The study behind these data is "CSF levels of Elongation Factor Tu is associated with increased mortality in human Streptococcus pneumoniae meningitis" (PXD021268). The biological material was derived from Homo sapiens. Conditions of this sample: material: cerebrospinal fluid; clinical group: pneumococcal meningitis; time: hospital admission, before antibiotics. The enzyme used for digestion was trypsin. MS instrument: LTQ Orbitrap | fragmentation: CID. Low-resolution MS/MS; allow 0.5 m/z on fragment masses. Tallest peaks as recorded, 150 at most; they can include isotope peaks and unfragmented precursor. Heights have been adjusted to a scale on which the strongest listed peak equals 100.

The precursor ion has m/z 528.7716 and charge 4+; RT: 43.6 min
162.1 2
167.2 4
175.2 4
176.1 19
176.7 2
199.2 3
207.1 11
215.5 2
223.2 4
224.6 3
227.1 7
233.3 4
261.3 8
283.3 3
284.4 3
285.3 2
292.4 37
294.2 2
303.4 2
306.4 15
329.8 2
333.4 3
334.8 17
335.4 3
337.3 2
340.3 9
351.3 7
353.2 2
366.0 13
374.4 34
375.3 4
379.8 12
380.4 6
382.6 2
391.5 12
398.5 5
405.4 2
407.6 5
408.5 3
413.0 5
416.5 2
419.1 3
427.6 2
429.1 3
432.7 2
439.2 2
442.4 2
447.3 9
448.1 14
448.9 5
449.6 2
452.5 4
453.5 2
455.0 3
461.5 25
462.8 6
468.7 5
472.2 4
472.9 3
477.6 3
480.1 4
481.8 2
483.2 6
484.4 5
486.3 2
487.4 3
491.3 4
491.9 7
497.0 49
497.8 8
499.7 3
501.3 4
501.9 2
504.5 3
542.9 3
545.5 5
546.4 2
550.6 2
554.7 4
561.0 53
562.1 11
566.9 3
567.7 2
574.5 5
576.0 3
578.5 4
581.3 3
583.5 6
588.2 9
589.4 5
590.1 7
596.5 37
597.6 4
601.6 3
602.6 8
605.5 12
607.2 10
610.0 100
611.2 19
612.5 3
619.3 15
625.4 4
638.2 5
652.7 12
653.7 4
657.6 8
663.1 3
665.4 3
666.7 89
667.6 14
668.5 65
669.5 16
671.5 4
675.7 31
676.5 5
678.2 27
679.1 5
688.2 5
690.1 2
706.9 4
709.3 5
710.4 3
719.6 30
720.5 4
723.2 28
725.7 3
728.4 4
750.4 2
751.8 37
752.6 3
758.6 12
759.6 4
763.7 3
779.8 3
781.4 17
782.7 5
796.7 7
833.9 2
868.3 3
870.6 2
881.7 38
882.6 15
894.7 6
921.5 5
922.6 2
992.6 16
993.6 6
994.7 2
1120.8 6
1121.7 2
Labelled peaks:
m/z 175.2: y1 +R
m/z 668.5: y5
m/z 334.8: y5^2
m/z 781.4: y6 +L
m/z 391.5: y6^2
m/z 561.0: y9^2 +PEL
m/z 596.5: y10^2 +A
m/z 678.2: y11^2 +Y
m/z 751.8: y12^2 +F
m/z 881.7: y14^2 +PY
m/z 652.7: y15^3 +H[Carbamidomethyl]
m/z 351.3: b2 +RH[Carbamidomethyl]
m/z 176.1: b2^2
m/z 306.4: b4^2 +PY
m/z 758.6: b5 +F
m/z 379.8: b5^2
m/z 921.5: b6 +Y
m/z 461.5: b6^2
m/z 992.6: b7 +A
m/z 497.0: b7^2
m/z 610.0: b9^2 +PE
m/z 666.7: b10^2 +L
m/z 723.2: b11^2 +L
m/z 374.4: y3 or y9^3
m/z 448.1: b3 or y7^2
m/z 669.5: y5 isotope
m/z 759.6: b5 isotope
m/z 922.6: b6 isotope
m/z 993.6: b7 isotope
Best hit: RH[Carbamidomethyl]PYFYAPELLFFAKR (likely); [Carbamidomethyl]-RHPYFYAPELLFFAKR (unlikely)
The doubt is over which residue is modified.
Source protein: Albumin (ALB, P02768)
Protein positions: 169-184
Species: Homo sapiens
Precursor neutral mass: 2111.057 Da